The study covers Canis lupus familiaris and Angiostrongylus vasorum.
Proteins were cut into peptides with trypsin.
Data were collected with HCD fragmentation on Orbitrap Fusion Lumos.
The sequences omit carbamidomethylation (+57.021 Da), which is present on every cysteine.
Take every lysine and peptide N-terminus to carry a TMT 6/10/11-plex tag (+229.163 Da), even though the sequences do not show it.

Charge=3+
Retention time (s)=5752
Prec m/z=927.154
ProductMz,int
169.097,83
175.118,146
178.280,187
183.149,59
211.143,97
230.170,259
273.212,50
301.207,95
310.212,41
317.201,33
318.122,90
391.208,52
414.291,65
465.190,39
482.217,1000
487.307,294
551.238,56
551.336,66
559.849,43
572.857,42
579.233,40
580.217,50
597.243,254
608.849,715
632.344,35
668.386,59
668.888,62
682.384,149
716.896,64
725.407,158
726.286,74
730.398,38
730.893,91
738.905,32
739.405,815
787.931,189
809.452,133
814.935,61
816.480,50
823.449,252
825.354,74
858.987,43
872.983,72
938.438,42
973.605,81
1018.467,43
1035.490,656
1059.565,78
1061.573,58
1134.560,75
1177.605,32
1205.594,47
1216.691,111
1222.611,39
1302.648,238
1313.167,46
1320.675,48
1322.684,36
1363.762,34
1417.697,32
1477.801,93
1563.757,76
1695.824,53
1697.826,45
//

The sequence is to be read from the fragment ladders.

Neutral mass 2778.440 Da (precursor m/z 927.154, 3+).

y ions: C-terminus first, starting mass water plus a proton (19.018):
y1 175.118: +156.100 = R
y3 482.217: +307.099 = possibly C(+57.02) + F
y4 597.243: +115.026 = a mass that would fit D
y5 726.286: +129.043 = E
y6 825.354: +99.068 = V
y7 938.438: +113.084 = L/I
y8 1035.490: +97.052 = P
y9 1134.560: +99.070 = V
y10 1205.594: +71.034 = A
y11 1302.648: +97.054 = P
y13 1563.757: +261.109 = possibly F + N
Step from the final y ion to the whole peptide (MH+): 1215.69 = an unassigned stretch

b series, N-terminal end first, starting from the mass of a proton (1.007):
b1 301.207: +300.200 = A with the terminal +229.16
b2 414.291: +113.084 = L/I
b ion 973.605: +559.314 = an unassigned stretch
b ion 1216.691: +243.086 = possibly D + Q, or E + N, or G + W
b ion 1363.762: +147.071 = F
b ion 1477.801: +114.039 = N

Sequence with mass gaps: AL[559.314 Da][243.086 Da]FNPAVPLVE[115.026 Da][307.099 Da]R. I and L are not distinguished.

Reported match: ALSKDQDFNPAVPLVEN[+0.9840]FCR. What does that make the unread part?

559.314 = SK[+229.1629]D (calculated 559.317)
243.086 = QD (calculated 243.086)
115.026 = N[+0.9840] (calculated 115.027)
307.099 = FC[+57.0215] (calculated 307.099)
Total: 2778.442 Da calculated, 2778.440 Da from the precursor.

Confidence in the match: high
Assigned peaks: [(482.22, "y3"), (739.41, "b9^2"), (608.85, "b7^2"), (1035.49, "y8"), (487.31, "b5^2"), (230.17, "tag ion"), (597.24, "y4"), (823.45, "b11^2"), (1302.65, "y11"), (787.93, "b10^2"), (682.38, "b8^2"), (175.12, "y1"), (1216.69, "b7"), (211.14, "PL internal"), (301.21, "b1"), (1477.80, "b9"), (730.89, "b9-NH3^2"), (318.12, "y2-NH3"), (169.10, "PA internal"), (973.61, "b5"), (1563.76, "y13"), (1134.56, "y9"), (825.35, "y6"), (726.29, "y5"), (872.98, "b12^2"), (551.34, "b6^2"), (414.29, "b2"), (814.94, "b11-NH3^2"), (183.15, "PL-CO internal"), (273.21, "a1"), (580.22, "y4-NH3"), (1205.59, "y10"), (1018.47, "y8-NH3"), (938.44, "y7"), (310.21, "VPL internal"), (579.23, "y4-H2O"), (465.19, "y3-NH3"), (730.40, "b9-H2O^2"), (1363.76, "b8")]